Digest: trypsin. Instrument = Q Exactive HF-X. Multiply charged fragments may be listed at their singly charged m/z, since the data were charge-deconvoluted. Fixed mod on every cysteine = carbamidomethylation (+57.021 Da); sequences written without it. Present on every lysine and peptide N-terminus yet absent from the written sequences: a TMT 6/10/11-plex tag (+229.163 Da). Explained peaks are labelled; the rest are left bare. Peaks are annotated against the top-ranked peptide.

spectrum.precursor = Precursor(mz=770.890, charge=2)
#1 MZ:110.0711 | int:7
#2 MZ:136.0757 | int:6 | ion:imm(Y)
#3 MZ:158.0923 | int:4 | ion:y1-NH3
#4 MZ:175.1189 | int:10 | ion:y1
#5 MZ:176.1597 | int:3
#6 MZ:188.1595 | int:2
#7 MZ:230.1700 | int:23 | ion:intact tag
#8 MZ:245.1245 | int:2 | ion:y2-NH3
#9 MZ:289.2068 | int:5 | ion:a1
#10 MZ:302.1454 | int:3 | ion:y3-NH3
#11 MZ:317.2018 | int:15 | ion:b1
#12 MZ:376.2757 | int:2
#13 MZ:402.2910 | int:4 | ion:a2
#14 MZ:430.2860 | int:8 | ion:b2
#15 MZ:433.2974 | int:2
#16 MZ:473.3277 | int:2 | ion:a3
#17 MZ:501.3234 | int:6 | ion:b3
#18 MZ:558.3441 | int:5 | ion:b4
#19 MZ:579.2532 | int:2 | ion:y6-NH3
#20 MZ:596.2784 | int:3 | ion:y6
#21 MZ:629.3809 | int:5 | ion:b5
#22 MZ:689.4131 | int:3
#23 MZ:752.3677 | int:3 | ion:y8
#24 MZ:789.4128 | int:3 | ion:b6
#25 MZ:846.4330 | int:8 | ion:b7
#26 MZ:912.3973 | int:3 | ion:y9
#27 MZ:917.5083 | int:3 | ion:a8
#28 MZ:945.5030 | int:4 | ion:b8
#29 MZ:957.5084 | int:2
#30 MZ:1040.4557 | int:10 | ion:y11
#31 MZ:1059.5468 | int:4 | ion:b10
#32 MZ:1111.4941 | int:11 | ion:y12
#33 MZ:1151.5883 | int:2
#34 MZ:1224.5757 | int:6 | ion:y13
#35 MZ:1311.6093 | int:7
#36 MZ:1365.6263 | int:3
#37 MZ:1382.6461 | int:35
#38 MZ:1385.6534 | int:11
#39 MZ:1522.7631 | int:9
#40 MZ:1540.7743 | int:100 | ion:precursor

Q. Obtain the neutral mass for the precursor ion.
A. 1539.765 Da, the result of (m/z minus 1.00728) times 2.

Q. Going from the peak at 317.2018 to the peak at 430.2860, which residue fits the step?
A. That is a gap of 113.0842, so it matches leucine or isoleucine (L/I) (residue mass 113.0841).

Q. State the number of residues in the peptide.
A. It contains 14 residues.

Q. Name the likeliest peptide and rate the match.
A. SLAGACGVGGYGSR
Confidence in the match: almost certain, 99%

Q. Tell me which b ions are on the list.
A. b1, b2, b3, b4, b5, b6, b7, b8 and b10.

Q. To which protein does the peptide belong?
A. Keratin, type II cytoskeletal 5 (KRT5, P13647), residues 50 to 63.